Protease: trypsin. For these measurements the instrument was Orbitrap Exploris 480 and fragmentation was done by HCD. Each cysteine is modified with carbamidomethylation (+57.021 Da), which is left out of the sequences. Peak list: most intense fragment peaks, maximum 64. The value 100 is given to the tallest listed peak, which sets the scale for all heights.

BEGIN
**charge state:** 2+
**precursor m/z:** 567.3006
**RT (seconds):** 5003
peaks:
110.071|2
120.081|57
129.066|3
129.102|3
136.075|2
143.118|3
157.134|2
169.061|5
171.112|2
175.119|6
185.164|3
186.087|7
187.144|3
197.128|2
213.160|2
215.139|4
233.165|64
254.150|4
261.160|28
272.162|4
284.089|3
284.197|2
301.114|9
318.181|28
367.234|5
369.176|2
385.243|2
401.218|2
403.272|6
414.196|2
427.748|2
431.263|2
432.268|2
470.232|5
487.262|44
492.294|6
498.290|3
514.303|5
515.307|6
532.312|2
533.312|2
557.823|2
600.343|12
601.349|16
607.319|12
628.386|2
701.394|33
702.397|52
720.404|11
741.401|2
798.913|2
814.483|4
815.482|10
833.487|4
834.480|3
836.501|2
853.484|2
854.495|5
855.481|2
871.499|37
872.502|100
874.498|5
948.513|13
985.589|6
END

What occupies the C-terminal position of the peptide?
R, arginine.

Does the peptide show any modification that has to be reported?
No modifications to list.

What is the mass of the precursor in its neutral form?
Taking the proton mass 1.00728 off the m/z and then multiplying by 2 gives 1132.587 Da.

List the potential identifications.
GQDLIDGFIR
Confidence: 99%

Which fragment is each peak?
F immonium at 120.081, b2-NH3+ at 169.061, y1+ at 175.119, b2+ at 186.087, b3-NH3+ at 284.089, b3+ at 301.114, b4+ at 414.196, y4+ at 492.294, y5+ at 607.319, y6-H2O+ at 702.397, y6+ at 720.404, y7-H2O+ at 815.482, y7+ at 833.487, y8+ at 948.513
Apparently also in the isolation window: FLGLTIPTNR, charge 2, m/z 566.33; its peaks: b2+ at 261.160, b3+ at 318.181, b4+ at 431.263, y4+ at 487.262, b5+ at 532.312, y5+ at 600.343, y6+ at 701.394, y8+ at 871.499